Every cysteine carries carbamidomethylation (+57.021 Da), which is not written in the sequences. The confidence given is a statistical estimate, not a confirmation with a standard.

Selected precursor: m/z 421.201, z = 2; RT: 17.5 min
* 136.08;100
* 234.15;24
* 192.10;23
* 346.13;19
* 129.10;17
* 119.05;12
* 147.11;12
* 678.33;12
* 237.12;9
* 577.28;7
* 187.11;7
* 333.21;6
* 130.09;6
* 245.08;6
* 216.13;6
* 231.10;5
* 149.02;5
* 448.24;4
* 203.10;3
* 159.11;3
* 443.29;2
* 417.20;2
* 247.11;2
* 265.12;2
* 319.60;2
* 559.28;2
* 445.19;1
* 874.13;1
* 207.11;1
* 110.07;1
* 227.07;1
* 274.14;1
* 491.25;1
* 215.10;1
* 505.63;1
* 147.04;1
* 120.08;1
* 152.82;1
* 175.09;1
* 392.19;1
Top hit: YTEDVSK (prob. 99%)
Calculated mass: 840.3865 Da
Bonds covered: 6 of 6
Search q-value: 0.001
Order not fixed by the main ion series: none
Fragment matches: {"Y immonium": 136.08, "y2": 234.15, "internal TED": 346.13, "y1-H2O": 129.10, "y1": 147.11, "y6": 678.33, "a2": 237.12, "y5": 577.28, "internal VS": 187.11, "y3": 333.21, "y1-NH3": 130.09, "internal ED": 245.08, "y2-H2O": 216.13, "internal TE": 231.10, "y4": 448.24, "internal TE-CO": 203.10, "internal VS-CO": 159.11, "b2-H2O": 247.11, "b2": 265.12, "y5-H2O": 559.28, "internal TEDV": 445.19, "internal ED-H2O": 227.07, "internal DV": 215.10}

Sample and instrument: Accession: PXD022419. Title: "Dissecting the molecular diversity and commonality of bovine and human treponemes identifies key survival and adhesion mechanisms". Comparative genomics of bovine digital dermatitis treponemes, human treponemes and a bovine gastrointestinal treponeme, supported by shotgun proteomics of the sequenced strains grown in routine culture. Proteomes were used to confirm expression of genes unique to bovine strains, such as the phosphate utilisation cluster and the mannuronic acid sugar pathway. Sample conditions: material: cell pellet. Digestion was done with trypsin. Acquisition was done on Q Exactive.